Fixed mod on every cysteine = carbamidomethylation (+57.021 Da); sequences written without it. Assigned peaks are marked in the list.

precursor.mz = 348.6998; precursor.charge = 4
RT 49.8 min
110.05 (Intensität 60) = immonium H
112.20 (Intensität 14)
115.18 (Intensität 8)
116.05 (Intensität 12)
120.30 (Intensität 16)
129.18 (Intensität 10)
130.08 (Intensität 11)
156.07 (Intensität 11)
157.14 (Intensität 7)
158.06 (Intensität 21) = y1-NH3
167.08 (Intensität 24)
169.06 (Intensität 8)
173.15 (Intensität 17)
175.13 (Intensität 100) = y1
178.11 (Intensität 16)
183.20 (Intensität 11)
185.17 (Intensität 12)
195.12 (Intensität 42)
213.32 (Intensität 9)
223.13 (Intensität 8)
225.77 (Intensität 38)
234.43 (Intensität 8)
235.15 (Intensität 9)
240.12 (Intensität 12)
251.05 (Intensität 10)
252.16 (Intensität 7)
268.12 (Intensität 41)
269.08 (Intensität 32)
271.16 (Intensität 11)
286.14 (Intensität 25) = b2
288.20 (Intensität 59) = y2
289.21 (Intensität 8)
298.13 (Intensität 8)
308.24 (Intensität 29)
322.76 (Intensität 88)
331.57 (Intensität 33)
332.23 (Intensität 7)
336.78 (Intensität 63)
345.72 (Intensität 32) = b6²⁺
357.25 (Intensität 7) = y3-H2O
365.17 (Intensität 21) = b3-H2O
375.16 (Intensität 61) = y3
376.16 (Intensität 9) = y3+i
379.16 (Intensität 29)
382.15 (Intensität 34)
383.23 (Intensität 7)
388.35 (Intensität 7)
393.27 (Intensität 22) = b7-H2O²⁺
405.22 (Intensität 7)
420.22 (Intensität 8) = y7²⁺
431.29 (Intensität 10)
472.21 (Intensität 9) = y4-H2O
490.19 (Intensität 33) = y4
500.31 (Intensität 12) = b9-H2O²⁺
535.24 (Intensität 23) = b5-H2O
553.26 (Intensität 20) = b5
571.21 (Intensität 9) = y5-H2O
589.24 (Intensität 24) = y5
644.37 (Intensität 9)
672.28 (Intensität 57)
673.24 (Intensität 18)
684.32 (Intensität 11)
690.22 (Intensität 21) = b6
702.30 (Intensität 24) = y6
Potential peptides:
* ERPIGHLVDSLR (prob. 0.99)
Modified residues: none; Elemental formula: C60H102N20O18; Neutral mass: 1390.770 Da; Residues whose order the peaks leave open: E1-R2, P3-G5

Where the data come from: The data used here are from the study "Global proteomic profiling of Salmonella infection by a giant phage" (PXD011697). Material from Salmonella phage SPN3US was analysed. Sample conditions: material: cells; medium: M9CA medium with glucose. The enzyme used for digestion was trypsin. Measurements were performed with Orbitrap Fusion Lumos as the instrument. Fragment tolerance: 0.5 m/z.